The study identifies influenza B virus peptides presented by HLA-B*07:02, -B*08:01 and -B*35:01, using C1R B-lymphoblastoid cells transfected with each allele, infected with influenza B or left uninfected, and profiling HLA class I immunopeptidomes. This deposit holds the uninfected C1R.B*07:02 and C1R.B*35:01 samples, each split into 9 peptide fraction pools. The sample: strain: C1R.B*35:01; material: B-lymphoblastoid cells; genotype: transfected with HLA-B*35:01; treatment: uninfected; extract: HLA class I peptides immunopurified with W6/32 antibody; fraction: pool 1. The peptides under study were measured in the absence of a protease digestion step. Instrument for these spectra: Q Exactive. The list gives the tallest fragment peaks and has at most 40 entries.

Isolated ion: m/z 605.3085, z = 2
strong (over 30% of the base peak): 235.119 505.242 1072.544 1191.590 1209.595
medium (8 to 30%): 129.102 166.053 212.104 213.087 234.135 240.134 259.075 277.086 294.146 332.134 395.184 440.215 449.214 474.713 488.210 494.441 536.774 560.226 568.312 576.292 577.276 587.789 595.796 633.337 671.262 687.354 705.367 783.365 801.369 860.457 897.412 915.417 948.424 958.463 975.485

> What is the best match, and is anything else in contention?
{"HPDVQKPNQF": "very high, 99%"}

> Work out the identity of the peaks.
294.146 = y2 | 505.242 = y4 | 633.337 = y5 | 860.457 = y7 | 975.485 = y8 | 1072.544 = y9 | 536.774 = y9++ | 235.119 = b2 | 449.214 = b4 | 577.276 = b5 | 705.367 = b6 | 488.210 = y4-NH3 | 958.463 = y8-NH3 | 332.134 = b3-H2O | 687.354 = b6-H2O | 1209.595 = parent | 440.215 = PDVQ internal | 568.312 = PDVQK internal

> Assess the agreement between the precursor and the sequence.
The computed m/z is 605.3042; the error is therefore +7.1 ppm.

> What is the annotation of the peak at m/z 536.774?
m/z: 536.774 | Ion: y9++ | Description: the last 9 residues (PDVQKPNQF), charge 2+

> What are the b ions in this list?
b2, b4, b5 and b6.

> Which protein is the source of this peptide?
Ubiquitin carboxyl-terminal hydrolase 24 (USP24, Q9UPU5), residues 1469 to 1478.